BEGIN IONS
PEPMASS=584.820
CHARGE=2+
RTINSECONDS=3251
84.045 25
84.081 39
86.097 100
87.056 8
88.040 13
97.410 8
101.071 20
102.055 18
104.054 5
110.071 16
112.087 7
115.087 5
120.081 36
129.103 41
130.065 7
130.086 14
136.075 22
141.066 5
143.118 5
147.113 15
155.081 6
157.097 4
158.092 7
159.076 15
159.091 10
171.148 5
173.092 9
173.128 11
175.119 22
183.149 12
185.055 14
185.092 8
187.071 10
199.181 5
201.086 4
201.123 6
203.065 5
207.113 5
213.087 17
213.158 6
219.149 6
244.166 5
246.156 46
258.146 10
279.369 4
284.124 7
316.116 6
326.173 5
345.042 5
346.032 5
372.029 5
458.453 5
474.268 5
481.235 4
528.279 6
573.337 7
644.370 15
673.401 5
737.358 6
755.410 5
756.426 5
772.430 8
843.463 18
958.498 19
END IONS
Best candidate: LPDAQAVLDAR (prob. 99%)
Modifications: none; Molecular formula: C50H85N15O17; Bond coverage: 9 of 10; Stretches of unproven order: L8-D9
Peak assignments:
immonium Q-NH3 84.045
immonium L/I 86.097
immonium D 88.040
immonium Q 101.071
immonium R-NH3 112.087
y1-NH3 158.092
y1 175.119
a2 183.149
y2 246.156
int. PDA 284.124
b3 326.173
y4 474.268
y10 2+ 528.279
y5 573.337
y6 644.370
y7-NH3 755.410
y7 772.430
y8 843.463
y9 958.498

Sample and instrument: Digestion enzyme: trypsin. Acquisition: HCD on Q Exactive.